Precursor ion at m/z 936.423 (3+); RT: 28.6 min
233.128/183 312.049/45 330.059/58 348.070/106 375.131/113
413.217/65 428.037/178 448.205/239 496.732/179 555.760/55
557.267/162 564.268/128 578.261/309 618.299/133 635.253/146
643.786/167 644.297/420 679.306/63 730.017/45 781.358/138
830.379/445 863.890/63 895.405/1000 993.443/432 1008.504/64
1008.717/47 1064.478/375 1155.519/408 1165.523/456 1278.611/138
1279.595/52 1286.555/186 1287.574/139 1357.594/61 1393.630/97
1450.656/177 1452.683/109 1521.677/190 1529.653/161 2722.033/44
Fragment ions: 413.217 y3+ +HEK | 557.267 y5+ +GS | 644.297 y6+ +S | 830.379 y7+ +W | 993.443 y8+ +Y | 1064.478 y9+ +A | 1165.523 y10+ +T | 1278.611 y11+ +L | 1393.630 y12+ +D | 1450.656 y13+ +G | 1521.677 y14+ +A | 618.299 b6+ | 781.358 b7+ +Y | 895.405 b8+ +N | 448.205 b8++ | 496.732 b9++ +P | 1155.519 b10+ +Y | 578.261 b10++ | 1286.555 b11+ +M | 643.786 b11++ | 1357.594 b12+ +A | 679.306 b12++ | 1529.653 b14+ +GD | 863.890 b16-NH3++ | 375.131 int(MAGD)
Interpretation: (fo)-IGPGQHYNPYMAGDLTAYWSGSHEK (fair)

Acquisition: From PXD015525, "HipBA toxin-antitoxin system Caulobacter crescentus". Source organism: Caulobacter vibrioides NA1000. Recorded for this sample: strain: NA1000; material: cells; genotype: wild type; time: exponential phase; medium: PYE; extract: SCX fraction, IMAC phosphopeptide enrichment. Digestion protease: trypsin. The peptide ions were fragmented by HCD; the mass spectrometer was Q Exactive.